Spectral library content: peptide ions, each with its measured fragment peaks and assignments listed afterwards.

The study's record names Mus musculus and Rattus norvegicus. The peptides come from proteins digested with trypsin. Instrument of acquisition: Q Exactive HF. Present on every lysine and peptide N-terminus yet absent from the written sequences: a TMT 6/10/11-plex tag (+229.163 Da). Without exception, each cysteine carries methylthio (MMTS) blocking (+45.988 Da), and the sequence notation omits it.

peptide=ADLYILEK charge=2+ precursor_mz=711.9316
110.0708 11
116.0700 10
120.0802 19
136.0750 37 Imm-Y
141.1012 4
144.1010 4
158.0916 5
167.0806 3
169.1325 8
175.1181 16
186.1517 8
187.1071 3
188.1587 10
197.1277 4
199.0701 4
199.1066 4
201.1223 8
216.0968 3
229.1168 4
230.1687 100 whole tag
233.1272 9
273.2108 4 a1
285.6927 3
286.1017 5
298.1391 3
301.2056 9 b1
301.2421 4
315.2575 5
331.1233 4
343.2523 12
349.2418 8
376.2734 53 y1
414.2893 5
416.2319 51 b2
442.3210 3
443.7889 12
447.3098 8
473.3257 18
475.7441 4
505.3159 9 y2
529.3160 12 b3
566.2894 4
570.3780 20
614.3690 3
618.3989 12 y3
632.3058 10
657.4470 14
664.3839 4 a4
679.3850 11
692.3777 16 b4
702.9250 4 prec-H2O^2+
731.3751 4
731.4846 3 y4
789.4290 9
805.4616 5 b5
853.4291 11
935.1048 3
988.4734 4
1007.6357 5 y6
1047.5879 3 b7
1049.5546 3
1264.7261 4
1265.7323 10
1268.7360 8
Conf.: high

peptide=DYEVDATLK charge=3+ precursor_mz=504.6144
120.0801 3
136.0749 5 Imm-Y
141.0649 2
141.1376 2
145.0961 2 internal-AT-CO
159.0753 6 internal-DA-CO
169.0961 2
173.0912 3 internal-AT
173.1487 4
183.1119 4
184.0959 8
186.1519 5
187.0702 2 internal-DA
187.1431 11
188.1584 4
211.1059 2
215.1013 7 internal-VD
229.1654 3
230.1686 37 whole tag
245.1820 3 y2^2+
247.1272 10
247.1953 4
248.1790 3
270.1064 4
273.2104 12
287.1897 2 y3-NH3^2+
299.0594 2
331.2516 3
344.1918 3
345.1948 61 b1
359.2104 4
359.2465 3 y1-NH3
375.2700 3
376.2732 100 y1
406.2628 4
434.2581 5
480.2627 26 a2
489.3568 49 y2
506.2779 3
507.3109 2
508.2575 33 b2
517.2932 3
535.3063 2
536.7759 2
545.7827 3
590.4039 25 y3
609.3045 21 a3
636.2970 3
636.3520 2
637.2992 81 b3
643.4302 5 y4-H2O
661.4419 7 y4
664.3466 13
706.3920 2
708.3735 5 a4
736.3674 16 b4
758.4566 5 y5-H2O
763.4147 5
776.4677 6 y5
780.4398 2
851.3937 46 b5
922.4298 11 b6
1005.4661 9 b7-H2O
1023.4788 2 b7
Conf.: high

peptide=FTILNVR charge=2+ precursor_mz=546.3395
112.0863 10 Imm-R-NH3
115.0859 6
116.0700 6
120.0768 4
120.0801 46 Imm-F
142.0966 7
158.0913 29 y1-NH3
169.1324 6
175.1176 71 y1
186.1224 19 internal-NV-CO
187.1430 28 internal-TI-CO
195.0749 5
199.1792 5
214.1172 9 internal-NV
215.1375 12 internal-TI
219.6526 5
228.1324 19 internal-LN
229.1653 5
230.1686 100 whole tag
239.1521 5
257.1589 11 y2-NH3
275.1815 5
303.1466 5
323.1685 5
349.2411 27 a1
354.1758 7
371.2009 11 y3-NH3
377.2362 58 b1
434.2574 21
434.2921 8
450.2901 15 a2
460.2732 7 b2-H2O
478.2828 71 b2
501.3121 9 y4
524.3237 7
563.3724 11 a3
573.3552 8 b3-H2O
591.3670 66 b3
704.4482 42 b4
715.4416 40 y6
818.4917 61 b5
862.5089 18
917.5599 11 b6
933.5484 31
934.5437 70
937.5564 49
Conf.: high

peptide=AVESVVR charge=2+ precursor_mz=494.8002
110.0708 25
112.0865 14 Imm-R-NH3
115.0863 6
116.0702 21
119.0486 4
120.0803 3
136.0750 45
142.0969 7
143.0808 3
143.1171 5
158.0857 3
158.0912 28 y1-NH3
159.1120 5
173.1488 5
175.1179 100 y1
176.1593 3
186.1236 5
188.1590 7
197.1279 5
215.1388 3
229.1177 5 internal-VE
230.1688 100 whole tag
230.1794 5
248.1799 17
257.1598 23 y2-NH3
273.2118 16 a1
274.1861 5 y2
298.1381 6 internal-VES-H2O
301.2048 33 b1
304.1603 22
316.1493 6 internal-VES
343.2532 6
358.2277 5
372.2796 7 a2
376.2745 14
400.2744 15 b2
433.2965 13
457.2972 23
460.2838 26 y4
472.9624 6
487.2696 13
487.2999 5
501.3218 7 a3
529.3159 46 b3
596.8336 5
598.3394 13 b4-H2O
616.3463 39 b4
685.4029 24
687.4223 6 a5
697.4033 6 b5-H2O
715.4132 41 b5
814.4851 17 b6
830.4642 17
831.4673 21
833.4810 22
834.4760 28
Conf.: high